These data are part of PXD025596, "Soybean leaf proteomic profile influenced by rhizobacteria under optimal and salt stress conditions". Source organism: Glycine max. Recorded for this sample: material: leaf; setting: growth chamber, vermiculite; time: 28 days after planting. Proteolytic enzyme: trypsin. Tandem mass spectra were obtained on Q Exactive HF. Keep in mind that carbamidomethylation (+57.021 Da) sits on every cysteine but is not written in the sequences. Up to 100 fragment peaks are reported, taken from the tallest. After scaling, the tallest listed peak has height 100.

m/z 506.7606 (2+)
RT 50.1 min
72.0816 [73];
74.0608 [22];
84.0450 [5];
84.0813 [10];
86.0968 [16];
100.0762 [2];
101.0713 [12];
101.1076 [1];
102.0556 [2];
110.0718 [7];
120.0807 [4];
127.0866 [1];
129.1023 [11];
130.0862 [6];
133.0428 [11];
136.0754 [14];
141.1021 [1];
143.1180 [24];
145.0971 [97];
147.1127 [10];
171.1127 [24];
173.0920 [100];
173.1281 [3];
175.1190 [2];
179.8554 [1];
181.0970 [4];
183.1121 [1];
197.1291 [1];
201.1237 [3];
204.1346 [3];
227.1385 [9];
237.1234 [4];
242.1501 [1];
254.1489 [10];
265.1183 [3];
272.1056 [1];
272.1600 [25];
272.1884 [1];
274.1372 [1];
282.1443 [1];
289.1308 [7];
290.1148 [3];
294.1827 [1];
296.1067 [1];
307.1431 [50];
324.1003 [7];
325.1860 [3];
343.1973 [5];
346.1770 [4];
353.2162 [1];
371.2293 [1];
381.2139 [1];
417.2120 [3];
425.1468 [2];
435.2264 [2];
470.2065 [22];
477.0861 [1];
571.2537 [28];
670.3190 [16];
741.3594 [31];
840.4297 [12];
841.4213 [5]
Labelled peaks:
147.1127  y1 +K
307.1431  y2 +C
470.2065  y3 +Y
571.2537  y4 +T
670.3190  y5 +V
741.3594  y6 +A
840.4297  y7 +V
173.0920  b2 +TA
272.1600  b3 +V
343.1973  b4 +A
129.1023  y1-H2O
130.0862  y1-NH3
289.1308  y2-H2O
290.1148  y2-NH3
254.1489  b3-H2O
325.1860  b4-H2O
74.0608  a1
145.0971  a2
143.1180  AV-CO internal
171.1127  AV internal
173.1281  VT-CO internal
183.1121  VT-H2O internal
201.1237  VT internal
237.1234  TY-CO internal
242.1501  AVA internal
265.1183  TY internal
296.1067  YC-CO internal
324.1003  YC internal
371.2293  VAVT internal
425.1468  TYC internal
435.2264  AVTY internal
72.0816  imm(V)
84.0813  imm(K-NH3)
101.1076  imm(K)
133.0428  imm(C(cam))
136.0754  imm(Y)
Candidate: TAVAVTYCK [99%]
Molecular formula: C44H73N11O14S
Monoisotopic mass: 1011.5059 Da
Precursor error: +0.7 ppm
Backbone bonds with an ion: 7 of 8
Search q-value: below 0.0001
Neutral mass: 1011.507 Da
Order not fixed by the main ion series: T1-A2